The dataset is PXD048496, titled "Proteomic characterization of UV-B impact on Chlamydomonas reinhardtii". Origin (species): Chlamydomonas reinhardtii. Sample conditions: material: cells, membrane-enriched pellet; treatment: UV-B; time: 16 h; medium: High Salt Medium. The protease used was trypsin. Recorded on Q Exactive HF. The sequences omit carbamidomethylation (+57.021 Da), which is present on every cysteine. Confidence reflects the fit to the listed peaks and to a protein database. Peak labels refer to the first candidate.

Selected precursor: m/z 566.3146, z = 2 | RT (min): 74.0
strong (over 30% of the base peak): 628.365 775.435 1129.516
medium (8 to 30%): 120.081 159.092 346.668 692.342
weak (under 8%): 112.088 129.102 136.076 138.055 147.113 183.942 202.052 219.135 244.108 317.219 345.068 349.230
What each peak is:
y1+ +K	147.113
y3+ +GL	317.219
y6+ +PVD	628.365
y7+ +F	775.435
y1-H2O+	129.102
GW internal	244.108
imm(F)	120.081
imm(W)	159.092
Suggested sequence: LGWFPVDGLK (0.90)
Formula: C56H82N12O13
Error: +2.0 ppm
Share of listed intensity explained: 44%
Cleavages seen: 4 of 9
From protein: Uncharacterized protein (CHLRE_16g659850v5, A0A2K3CTG0)
Position in protein: 47-56
Precursor neutral mass: 1130.615 Da
Order not fixed by the main ion series: L1-W3, P5-D7, G8-L9